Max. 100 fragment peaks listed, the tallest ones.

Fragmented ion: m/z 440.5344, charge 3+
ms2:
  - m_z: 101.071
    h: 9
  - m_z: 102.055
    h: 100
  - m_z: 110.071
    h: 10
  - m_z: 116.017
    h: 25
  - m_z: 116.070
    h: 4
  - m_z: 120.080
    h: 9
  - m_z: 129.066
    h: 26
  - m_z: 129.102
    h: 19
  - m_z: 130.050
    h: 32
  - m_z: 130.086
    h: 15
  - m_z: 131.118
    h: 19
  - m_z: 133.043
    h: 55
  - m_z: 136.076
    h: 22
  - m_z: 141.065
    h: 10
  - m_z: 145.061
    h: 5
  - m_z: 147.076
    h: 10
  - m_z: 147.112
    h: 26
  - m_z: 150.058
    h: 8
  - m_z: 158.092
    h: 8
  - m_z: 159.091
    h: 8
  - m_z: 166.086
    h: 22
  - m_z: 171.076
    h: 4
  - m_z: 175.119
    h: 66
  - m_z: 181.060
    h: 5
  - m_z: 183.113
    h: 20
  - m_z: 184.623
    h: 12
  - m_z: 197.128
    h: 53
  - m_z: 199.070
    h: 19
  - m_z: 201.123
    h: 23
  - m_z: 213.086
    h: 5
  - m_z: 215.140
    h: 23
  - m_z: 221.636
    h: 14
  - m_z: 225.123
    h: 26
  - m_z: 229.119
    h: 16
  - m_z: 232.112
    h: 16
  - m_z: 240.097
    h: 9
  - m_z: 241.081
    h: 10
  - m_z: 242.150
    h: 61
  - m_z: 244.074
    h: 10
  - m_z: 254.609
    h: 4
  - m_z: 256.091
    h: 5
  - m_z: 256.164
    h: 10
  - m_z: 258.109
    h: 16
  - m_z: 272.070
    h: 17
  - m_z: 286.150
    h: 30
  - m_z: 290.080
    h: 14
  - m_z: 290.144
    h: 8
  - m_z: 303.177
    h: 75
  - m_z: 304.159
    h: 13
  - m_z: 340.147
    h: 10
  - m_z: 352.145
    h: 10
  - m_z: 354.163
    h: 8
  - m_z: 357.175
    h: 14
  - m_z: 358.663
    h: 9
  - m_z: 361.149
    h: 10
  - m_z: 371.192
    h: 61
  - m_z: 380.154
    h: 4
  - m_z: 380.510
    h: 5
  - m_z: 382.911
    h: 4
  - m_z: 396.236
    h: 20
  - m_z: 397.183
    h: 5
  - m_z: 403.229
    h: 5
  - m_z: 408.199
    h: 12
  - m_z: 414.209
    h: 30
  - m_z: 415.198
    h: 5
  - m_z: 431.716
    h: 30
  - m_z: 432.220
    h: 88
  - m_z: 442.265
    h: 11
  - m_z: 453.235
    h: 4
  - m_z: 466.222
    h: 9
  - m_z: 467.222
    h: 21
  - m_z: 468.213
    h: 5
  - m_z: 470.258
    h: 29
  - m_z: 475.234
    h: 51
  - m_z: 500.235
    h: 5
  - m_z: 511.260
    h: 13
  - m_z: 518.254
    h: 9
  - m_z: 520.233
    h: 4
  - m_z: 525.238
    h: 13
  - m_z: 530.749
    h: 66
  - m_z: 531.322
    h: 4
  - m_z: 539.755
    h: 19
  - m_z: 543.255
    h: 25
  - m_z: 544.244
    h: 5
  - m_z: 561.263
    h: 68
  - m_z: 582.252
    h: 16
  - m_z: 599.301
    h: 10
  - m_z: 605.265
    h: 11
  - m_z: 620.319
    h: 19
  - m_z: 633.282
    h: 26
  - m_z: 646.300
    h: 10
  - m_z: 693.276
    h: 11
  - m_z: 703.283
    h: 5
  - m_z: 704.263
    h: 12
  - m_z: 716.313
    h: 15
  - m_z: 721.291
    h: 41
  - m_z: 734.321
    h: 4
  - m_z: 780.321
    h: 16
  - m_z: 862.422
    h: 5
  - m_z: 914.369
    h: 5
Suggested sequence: LQEVEC[Carbamidomethyl]EEQR (prob. 0.99)
PTMs: carbamidomethylation on C6; Theoretical neutral mass: 1318.5823 Da; Mass error: -0.7 ppm; Backbone bonds with an ion: 8 of 9; Protein: Sorting nexin-1 (SNX1, Q13596); Taxon: Homo sapiens; Observed mass: 1318.581 Da; Order not shown by the fragments: L1-Q2
Explained peaks:
ion	m/z
imm Q	101.071
imm E	102.055
imm C(cam)	133.043
y1-NH3	158.092
y1	175.119
b2-NH3	225.123
b2	242.150
y2-NH3	286.150
y2	303.177
y5-H2O(2+)	352.145
b3-NH3	354.163
int(QEV)	357.175
y5(2+)	361.149
b3	371.192
y3-H2O	414.209
y3	432.220
a4	442.265
b4-NH3	453.235
b4	470.258
y4-H2O	543.255
y4	561.263
b5	599.301
y5-H2O	703.283
y5-NH3	704.263
y5	721.291

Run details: The biological source of the sample is Homo sapiens. Experimental condition: material: colorectal tissue, microdissected cells (FFPE); clinical group: adenoma. Protein cleavage by trypsin. Fragmentation: HCD.